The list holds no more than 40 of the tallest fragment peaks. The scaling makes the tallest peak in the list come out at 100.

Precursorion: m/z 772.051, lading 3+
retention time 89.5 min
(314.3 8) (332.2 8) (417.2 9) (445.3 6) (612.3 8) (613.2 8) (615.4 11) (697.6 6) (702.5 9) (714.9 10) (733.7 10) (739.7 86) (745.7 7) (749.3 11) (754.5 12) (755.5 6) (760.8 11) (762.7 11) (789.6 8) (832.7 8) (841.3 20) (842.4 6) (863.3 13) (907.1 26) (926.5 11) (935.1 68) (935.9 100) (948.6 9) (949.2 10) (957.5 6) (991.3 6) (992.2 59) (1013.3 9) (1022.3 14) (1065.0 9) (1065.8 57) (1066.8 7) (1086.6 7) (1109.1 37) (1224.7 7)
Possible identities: no peptide assigned
Measured neutral mass: 2313.131 Da

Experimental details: Species sampled: Mus musculus. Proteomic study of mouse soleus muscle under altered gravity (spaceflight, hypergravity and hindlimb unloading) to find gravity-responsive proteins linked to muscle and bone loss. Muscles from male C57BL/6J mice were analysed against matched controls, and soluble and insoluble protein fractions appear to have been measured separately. Sample details: strain: C57BL/6J; material: soleus muscle; treatment: hypergravity. Digestion: trypsin. Data acquired on LTQ Orbitrap Elite. Low-resolution MS/MS; allow 0.5 m/z on fragment masses.